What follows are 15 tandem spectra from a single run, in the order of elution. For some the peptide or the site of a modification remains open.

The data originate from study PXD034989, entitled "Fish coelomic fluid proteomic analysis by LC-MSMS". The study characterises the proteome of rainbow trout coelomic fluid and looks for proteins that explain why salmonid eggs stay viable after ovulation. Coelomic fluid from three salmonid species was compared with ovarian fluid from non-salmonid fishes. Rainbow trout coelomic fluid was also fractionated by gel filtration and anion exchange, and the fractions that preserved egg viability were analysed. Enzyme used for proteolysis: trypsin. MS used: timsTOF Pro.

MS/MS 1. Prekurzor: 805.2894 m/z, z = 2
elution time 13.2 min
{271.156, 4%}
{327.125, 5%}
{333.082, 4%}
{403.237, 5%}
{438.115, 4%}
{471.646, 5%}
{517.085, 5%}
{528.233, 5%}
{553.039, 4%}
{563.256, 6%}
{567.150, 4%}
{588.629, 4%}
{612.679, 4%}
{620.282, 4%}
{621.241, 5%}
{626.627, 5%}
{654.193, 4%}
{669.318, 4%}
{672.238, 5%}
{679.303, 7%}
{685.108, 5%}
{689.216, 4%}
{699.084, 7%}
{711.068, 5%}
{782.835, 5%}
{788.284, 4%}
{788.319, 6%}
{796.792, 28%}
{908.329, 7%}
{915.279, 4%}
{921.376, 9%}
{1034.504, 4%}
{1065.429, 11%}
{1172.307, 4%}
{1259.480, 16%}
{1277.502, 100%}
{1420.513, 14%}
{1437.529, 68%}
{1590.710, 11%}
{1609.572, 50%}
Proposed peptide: GDC(cam)PDGSDENC(cam)VER
Assignment confidence: 0.90
Annotated peaks:
333.082,b3
403.237,y3
563.256,y4
689.216,b7
796.792,p-NH3++
915.279,b9-H2O
921.376,y7
1065.429,y9
1259.480,y11-H2O
1277.502,y11
1420.513,y12-NH3
1437.529,y12
1609.572,p

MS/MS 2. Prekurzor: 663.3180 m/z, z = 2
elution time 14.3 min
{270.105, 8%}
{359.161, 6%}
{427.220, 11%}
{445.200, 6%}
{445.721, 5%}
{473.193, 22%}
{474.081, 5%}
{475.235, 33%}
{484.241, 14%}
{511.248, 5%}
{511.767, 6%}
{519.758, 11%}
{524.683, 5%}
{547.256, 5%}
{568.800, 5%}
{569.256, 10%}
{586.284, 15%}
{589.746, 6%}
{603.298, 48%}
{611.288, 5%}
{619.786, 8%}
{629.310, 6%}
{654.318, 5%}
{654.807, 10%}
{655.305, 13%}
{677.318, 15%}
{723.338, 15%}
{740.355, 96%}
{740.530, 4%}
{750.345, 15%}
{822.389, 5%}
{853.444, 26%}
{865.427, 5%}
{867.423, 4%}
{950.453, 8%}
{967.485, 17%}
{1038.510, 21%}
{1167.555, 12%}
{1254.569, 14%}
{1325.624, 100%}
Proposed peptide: ASEANIHQNWR
Assignment confidence: 0.99
Annotated peaks:
270.105,b3-H2O
359.161,b4
427.220,y6++
445.200,a5
473.193,b5
475.235,y3
484.241,y7++
511.248,y8-NH3++
519.758,y8++
569.256,b6-NH3
586.284,b6
603.298,y4
654.318,p-H2O++
654.807,p-NH3++
655.305,p-NH3++ iso1
723.338,b7
740.355,y5
853.444,y6
950.453,y7-NH3
967.485,y7
1038.510,y8
1167.555,y9
1254.569,y10
1325.624,p

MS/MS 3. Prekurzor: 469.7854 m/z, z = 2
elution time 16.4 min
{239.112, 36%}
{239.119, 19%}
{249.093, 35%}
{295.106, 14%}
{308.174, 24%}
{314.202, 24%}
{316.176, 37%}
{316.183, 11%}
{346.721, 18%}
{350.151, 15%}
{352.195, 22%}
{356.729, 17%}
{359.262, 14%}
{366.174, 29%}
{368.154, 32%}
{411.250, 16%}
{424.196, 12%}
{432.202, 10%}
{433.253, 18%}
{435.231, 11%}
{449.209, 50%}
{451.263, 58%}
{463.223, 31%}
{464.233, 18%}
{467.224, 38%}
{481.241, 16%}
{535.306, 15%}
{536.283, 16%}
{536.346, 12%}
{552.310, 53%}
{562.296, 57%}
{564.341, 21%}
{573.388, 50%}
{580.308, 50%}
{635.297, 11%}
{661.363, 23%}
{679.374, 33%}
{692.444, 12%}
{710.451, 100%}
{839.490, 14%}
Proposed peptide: VEHTLVLK
Assignment confidence: 0.99
Annotated peaks:
239.112,HT internal
346.721,y6-H2O++
352.195,HTL internal
359.262,y3
366.174,b3
368.154,EHT internal
411.250,y7-H2O++
449.209,b4-H2O
451.263,HTLV internal
467.224,b4
552.310,a5
562.296,b5-H2O
573.388,y5
580.308,b5
661.363,b6-H2O
679.374,b6
692.444,y6-H2O
710.451,y6
839.490,y7

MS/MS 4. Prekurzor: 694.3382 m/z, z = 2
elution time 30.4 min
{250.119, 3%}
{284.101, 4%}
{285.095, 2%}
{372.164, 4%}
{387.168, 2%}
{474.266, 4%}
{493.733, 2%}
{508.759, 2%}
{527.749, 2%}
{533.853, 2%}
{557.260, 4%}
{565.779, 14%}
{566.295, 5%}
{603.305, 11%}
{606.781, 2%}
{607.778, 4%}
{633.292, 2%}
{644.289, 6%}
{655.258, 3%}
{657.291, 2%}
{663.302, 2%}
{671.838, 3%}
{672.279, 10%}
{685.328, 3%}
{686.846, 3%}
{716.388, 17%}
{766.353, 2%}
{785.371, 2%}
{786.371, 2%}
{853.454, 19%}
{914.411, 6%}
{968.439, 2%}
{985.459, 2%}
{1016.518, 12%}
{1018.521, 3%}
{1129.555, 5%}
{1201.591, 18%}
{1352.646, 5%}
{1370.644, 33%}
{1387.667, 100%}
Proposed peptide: WANYHLEAAGAGK
Assignment confidence: 0.99
Annotated peaks:
372.164,b3
474.266,y6
508.759,y10++
557.260,b10++
565.779,y11++
603.305,y7
644.289,a5
655.258,b5-NH3
672.279,b5
685.328,p-H2O++
716.388,y8
785.371,b6
853.454,y9
914.411,b7
968.439,b8-NH3
985.459,b8
1016.518,y10
1201.591,y12
1387.667,p

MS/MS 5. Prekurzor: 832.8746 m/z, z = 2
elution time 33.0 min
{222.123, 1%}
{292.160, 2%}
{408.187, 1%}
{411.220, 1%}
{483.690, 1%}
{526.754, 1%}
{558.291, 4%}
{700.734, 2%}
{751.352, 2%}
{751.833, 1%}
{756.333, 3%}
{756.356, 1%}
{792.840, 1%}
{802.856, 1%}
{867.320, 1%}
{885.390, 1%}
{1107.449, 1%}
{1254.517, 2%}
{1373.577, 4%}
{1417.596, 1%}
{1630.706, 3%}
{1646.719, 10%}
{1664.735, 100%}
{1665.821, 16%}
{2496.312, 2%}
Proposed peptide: YKDNDDDQLFYTK
Assignment confidence: 0.90
Annotated peaks:
292.160,b2
411.220,y3
558.291,y4
751.352,y12++
1107.449,b9
1254.517,b10
1373.577,y11
1417.596,b11
1664.735,p

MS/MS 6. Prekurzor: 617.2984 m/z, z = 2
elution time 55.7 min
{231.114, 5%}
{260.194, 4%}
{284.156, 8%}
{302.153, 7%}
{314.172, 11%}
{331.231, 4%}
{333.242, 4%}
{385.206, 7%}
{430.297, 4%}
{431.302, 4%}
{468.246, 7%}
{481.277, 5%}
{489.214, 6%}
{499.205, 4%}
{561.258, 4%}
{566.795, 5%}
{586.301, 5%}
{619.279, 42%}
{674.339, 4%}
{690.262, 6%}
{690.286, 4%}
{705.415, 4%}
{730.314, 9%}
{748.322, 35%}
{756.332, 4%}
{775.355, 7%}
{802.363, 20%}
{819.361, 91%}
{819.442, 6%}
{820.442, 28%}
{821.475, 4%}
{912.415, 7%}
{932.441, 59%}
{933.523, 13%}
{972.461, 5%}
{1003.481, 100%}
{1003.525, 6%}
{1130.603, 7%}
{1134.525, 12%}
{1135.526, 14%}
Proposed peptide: VMALAEWEER
Assignment confidence: 0.99
Annotated peaks:
231.114,b2
302.153,b3
314.172,LAE internal
385.206,ALAE internal
619.279,y4
730.314,y5-H2O
748.322,y5
819.361,y6
912.415,b8-H2O
932.441,y7
1003.481,y8
1134.525,y9
1135.526,y9 iso1

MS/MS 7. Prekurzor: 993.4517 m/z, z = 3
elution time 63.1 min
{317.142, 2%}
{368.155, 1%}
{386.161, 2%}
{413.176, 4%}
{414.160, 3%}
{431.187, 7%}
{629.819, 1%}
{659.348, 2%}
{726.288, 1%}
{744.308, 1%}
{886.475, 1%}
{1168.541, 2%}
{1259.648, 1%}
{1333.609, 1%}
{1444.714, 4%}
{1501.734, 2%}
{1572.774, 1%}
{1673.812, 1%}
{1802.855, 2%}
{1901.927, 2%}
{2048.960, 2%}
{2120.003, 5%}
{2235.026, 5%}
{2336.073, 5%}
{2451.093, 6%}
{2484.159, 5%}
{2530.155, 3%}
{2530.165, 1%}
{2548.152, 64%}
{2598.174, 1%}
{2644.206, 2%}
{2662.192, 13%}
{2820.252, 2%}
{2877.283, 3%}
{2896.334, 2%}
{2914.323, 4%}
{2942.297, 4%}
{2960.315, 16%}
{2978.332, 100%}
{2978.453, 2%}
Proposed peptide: TGGTNPDTDAM(ox)VETAGWGSLDNLGSRPDK
Assignment confidence: 0.99
Annotated peaks:
317.142,b4
413.176,b5-H2O
414.160,b5-NH3
431.187,b5
629.819,y12++
659.348,y6
744.308,b8
886.475,y8
1168.541,y22++
1444.714,y13
1501.734,y14
1572.774,y15
1673.812,y16
1802.855,y17
1901.927,y18
2048.960,y19
2120.003,y20
2235.026,y21
2336.073,y22
2451.093,y23
2484.159,y24-CH4SO
2530.155,y24-H2O
2548.152,y24
2644.206,y25-H2O
2662.192,y25
2820.252,y27
2877.283,y28
2978.332,p

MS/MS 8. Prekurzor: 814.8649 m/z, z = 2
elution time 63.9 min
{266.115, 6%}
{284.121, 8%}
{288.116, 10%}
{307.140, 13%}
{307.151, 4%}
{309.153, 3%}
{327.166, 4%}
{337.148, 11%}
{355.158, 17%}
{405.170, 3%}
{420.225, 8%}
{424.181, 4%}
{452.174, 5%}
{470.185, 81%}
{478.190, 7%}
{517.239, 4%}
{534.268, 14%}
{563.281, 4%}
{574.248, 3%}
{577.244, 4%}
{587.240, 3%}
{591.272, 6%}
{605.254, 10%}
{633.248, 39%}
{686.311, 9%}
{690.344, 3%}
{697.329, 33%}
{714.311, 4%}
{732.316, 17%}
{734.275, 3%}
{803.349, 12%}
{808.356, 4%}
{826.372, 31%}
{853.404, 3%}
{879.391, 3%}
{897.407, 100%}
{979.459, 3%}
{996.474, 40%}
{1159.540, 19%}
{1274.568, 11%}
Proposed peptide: (pyro)-QATADYVAEYNIC(cam)K
Assignment confidence: 0.99
Annotated peaks:
266.115,b3-H2O
284.121,b3
288.116,TAD internal
307.140,y2
327.166,a4
337.148,b4-H2O
355.158,b4
420.225,y3
452.174,b5-H2O
470.185,b5
478.190,AEYN internal
517.239,y4-NH3
534.268,y4
605.254,a6
633.248,b6
697.329,y5
714.311,b7-H2O
732.316,b7
803.349,b8
808.356,y6-H2O
826.372,y6
879.391,y7-H2O
897.407,y7
979.459,y8-NH3
996.474,y8
1159.540,y9
1274.568,y10

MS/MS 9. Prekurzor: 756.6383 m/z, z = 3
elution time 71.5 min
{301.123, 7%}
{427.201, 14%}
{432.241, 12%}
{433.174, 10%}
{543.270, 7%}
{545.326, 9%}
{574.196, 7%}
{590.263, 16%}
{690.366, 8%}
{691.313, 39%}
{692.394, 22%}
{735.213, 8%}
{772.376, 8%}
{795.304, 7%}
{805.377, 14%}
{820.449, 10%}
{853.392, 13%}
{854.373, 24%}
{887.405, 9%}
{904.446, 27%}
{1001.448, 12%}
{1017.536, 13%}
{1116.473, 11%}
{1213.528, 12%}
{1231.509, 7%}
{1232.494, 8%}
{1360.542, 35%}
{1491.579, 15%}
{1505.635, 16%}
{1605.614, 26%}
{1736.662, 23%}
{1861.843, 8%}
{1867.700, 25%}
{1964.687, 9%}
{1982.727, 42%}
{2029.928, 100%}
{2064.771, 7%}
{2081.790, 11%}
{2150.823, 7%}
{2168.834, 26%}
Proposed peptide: VSVDMMNMEDDFYTYHDR
Assignment confidence: 0.99
Annotated peaks:
427.201,y3
433.174,SVDM internal
590.263,y4
691.313,y5
854.373,y6
1001.448,y7
1116.473,y8
1231.509,y9
1360.542,y10
1491.579,y11
1605.614,y12
1736.662,y13
1867.700,y14
1964.687,y15-H2O
1982.727,y15
2064.771,y16-NH3
2081.790,y16
2150.823,y17-H2O
2168.834,y17

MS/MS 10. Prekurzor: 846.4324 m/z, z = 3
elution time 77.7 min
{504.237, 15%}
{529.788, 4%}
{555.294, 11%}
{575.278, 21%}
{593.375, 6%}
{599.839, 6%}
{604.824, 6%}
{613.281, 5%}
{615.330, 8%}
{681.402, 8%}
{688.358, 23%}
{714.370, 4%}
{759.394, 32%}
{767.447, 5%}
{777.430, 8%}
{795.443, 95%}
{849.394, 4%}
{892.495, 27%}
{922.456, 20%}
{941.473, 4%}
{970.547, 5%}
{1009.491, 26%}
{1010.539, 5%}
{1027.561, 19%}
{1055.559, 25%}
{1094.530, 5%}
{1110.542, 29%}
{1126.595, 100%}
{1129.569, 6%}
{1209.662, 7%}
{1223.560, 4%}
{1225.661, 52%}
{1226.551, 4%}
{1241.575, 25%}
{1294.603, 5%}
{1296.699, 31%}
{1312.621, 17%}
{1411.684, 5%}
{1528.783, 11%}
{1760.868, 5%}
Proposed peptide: RLPNLSNPYAVAMTSYALANENK
Assignment confidence: 0.99
Annotated peaks:
504.237,y4
555.294,b10-NH3++
575.278,y5
604.824,b11-NH3++
681.402,b6
688.358,y6
714.370,b13++
759.394,y7
767.447,a7
777.430,b7-H2O
795.443,b7
892.495,b8
922.456,y8
1009.491,y9
1027.561,a9
1055.559,b9
1110.542,y10
1126.595,b10
1223.560,y11-H2O
1225.661,b11
1241.575,y11
1294.603,y12-H2O
1296.699,b12
1312.621,y12
1411.684,y13
1528.783,b14
1760.868,b16-H2O

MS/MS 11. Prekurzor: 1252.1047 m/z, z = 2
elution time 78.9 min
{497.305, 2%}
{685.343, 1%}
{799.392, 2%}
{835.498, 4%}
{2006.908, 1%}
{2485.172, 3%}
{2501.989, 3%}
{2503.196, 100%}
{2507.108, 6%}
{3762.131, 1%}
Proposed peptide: VGVLQPAAVSVYEYYDQTNC(cam)VK
Assignment confidence: 0.60
Next best: other, 0.40
Annotated peaks:
497.305,b5
835.498,b9
2006.908,y17

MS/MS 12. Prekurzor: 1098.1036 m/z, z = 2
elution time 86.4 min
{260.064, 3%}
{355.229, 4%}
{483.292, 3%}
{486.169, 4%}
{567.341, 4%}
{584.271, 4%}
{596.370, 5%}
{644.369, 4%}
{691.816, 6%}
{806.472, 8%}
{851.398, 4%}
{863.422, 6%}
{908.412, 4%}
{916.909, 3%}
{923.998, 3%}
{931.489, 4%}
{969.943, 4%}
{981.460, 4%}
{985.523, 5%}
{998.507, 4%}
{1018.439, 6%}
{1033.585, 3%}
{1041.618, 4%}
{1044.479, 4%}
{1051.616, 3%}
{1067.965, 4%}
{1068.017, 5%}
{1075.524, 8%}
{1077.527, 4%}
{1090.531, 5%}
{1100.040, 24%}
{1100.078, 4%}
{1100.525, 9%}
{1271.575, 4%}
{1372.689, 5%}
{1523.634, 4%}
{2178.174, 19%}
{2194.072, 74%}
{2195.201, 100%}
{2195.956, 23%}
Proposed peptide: LLQQLNINIDVTGEEINIR
Assignment confidence: 0.90
Annotated peaks:
355.229,b3
483.292,b4
596.370,b5
644.369,y5
806.472,b7-NH3
931.489,y8
1033.585,b9-NH3
1372.689,y12

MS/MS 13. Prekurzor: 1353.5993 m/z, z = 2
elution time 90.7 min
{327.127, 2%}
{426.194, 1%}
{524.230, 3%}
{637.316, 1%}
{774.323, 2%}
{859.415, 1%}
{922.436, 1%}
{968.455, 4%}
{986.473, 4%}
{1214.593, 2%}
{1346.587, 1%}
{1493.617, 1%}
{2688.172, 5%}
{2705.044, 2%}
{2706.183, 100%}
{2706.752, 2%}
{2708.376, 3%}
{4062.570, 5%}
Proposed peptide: ENTVTNDLVLDGFEDEDYIDFDK
Assignment confidence: 0.60
Next best: other, 0.40
Annotated peaks:
327.127,b3-H2O
426.194,b4-H2O
524.230,y4
637.316,y5
774.323,b7
968.455,b9-H2O
986.473,b9
1214.593,b11
2706.183,p

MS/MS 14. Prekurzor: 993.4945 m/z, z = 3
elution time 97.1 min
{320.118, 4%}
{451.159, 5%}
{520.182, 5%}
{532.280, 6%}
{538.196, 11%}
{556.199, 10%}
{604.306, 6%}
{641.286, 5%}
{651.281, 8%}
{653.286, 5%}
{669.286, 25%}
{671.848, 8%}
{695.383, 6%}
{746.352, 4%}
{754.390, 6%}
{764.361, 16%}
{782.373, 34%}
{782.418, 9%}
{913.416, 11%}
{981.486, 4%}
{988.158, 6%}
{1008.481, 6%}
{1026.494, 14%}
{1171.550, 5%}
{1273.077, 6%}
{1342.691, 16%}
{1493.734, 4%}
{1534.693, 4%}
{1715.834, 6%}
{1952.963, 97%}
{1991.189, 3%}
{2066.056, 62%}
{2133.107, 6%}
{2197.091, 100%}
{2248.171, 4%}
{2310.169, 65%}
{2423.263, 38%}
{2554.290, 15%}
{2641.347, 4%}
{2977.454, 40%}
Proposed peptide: SSYSMLLMLPDVM(ox)ATLENAISPNHVTK
Assignment confidence: 0.90
Annotated peaks:
320.118,b3-H2O
532.280,y10-NH3++
538.196,b5-H2O
556.199,b5
651.281,b6-H2O
669.286,b6
695.383,y6
764.361,b7-H2O
782.373,b7
782.418,y7
913.416,b8
1008.481,b9-H2O
1026.494,b9
1952.963,y18
2066.056,y19
2133.107,y20-CH4SO
2197.091,b20
2310.169,y21
2423.263,y22
2554.290,y23
2641.347,y24

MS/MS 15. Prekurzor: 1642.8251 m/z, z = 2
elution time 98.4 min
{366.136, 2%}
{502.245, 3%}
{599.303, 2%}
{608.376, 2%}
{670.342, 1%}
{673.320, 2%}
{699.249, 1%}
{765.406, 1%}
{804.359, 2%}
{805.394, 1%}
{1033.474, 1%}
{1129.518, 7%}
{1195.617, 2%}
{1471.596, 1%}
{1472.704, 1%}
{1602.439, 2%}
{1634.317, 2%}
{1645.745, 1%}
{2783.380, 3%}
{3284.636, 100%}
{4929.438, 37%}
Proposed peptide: SITEAPALLTSEPEPIYMLVPLDMPDANTR
Assignment confidence: 0.60
Next best: other, 0.40
Annotated peaks:
502.245,b5
599.303,b6
670.342,b7
673.320,y6
765.406,b8-H2O
804.359,y7
1129.518,y10
1195.617,b12-H2O
1472.704,y13
1634.317,p-NH3++
2783.380,y25